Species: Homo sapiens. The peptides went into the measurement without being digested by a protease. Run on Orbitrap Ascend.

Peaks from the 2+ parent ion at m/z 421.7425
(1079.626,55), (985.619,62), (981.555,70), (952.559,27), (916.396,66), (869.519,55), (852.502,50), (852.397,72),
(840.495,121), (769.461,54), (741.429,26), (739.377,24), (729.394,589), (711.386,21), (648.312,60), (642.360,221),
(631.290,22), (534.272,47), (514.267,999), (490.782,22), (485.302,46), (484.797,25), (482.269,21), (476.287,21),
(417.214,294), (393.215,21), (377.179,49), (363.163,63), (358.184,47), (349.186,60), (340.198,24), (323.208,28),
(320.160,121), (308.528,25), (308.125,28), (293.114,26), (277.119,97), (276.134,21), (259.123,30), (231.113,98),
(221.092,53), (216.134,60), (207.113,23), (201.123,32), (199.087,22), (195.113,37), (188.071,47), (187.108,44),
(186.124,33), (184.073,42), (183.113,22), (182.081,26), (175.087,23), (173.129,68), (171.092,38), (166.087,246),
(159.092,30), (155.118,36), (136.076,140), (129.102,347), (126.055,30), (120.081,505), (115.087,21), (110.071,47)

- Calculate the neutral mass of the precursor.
  That works out to 841.470 Da: (m/z − 1.00728) × 2.

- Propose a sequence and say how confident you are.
  ISKPPPGF
How sure: firm, 99%

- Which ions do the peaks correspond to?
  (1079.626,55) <unassigned>, (985.619,62) <unassigned>, (981.555,70) <unassigned>, (952.559,27) <unassigned>, (916.396,66) <unassigned>, (869.519,55) <unassigned>, (852.502,50) <unassigned>, (852.397,72) <unassigned>,
(840.495,121) <unassigned>, (769.461,54) <unassigned>, (741.429,26) <unassigned>, (739.377,24) <unassigned>, (729.394,589) <y7+>, (711.386,21) <y7-H2O+>, (648.312,60) <unassigned>, (642.360,221) <y6+>,
(631.290,22) <unassigned>, (534.272,47) <unassigned>, (514.267,999) <y5+>, (490.782,22) <unassigned>, (485.302,46) <unassigned>, (484.797,25) <unassigned>, (482.269,21) <unassigned>, (476.287,21) <unassigned>,
(417.214,294) <y4+>, (393.215,21) <unassigned>, (377.179,49) <unassigned>, (363.163,63) <unassigned>, (358.184,47) <unassigned>, (349.186,60) <internal PPPG>, (340.198,24) <unassigned>, (323.208,28) <internal KPP>,
(320.160,121) <y3+>, (308.528,25) <unassigned>, (308.125,28) <unassigned>, (293.114,26) <unassigned>, (277.119,97) <unassigned>, (276.134,21) <unassigned>, (259.123,30) <unassigned>, (231.113,98) <unassigned>,
(221.092,53) <unassigned>, (216.134,60) <internal SK>, (207.113,23) <unassigned>, (201.123,32) <b2+>, (199.087,22) <unassigned>, (195.113,37) <internal PP>, (188.071,47) <unassigned>, (187.108,44) <unassigned>,
(186.124,33) <unassigned>, (184.073,42) <unassigned>, (183.113,22) <b2-H2O+>, (182.081,26) <unassigned>, (175.087,23) <unassigned>, (173.129,68) <a2+>, (171.092,38) <unassigned>, (166.087,246) <y1+>,
(159.092,30) <unassigned>, (155.118,36) <unassigned>, (136.076,140) <unassigned>, (129.102,347) <unassigned>, (126.055,30) <unassigned>, (120.081,505) <imm(F)>, (115.087,21) <unassigned>, (110.071,47) <unassigned>

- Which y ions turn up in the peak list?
  y1, y3, y4, y5, y6 and y7.

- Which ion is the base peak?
  For m/z 514.267, the assignment is y5+: the last 5 residues (PPPGF), charge 1+.

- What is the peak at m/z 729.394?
  What appears at m/z 729.394 is y7+, namely the last 7 residues (SKPPPGF), charge 1+.

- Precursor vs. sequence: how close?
  By calculation the m/z is 421.7422, which means an error of +0.8 ppm.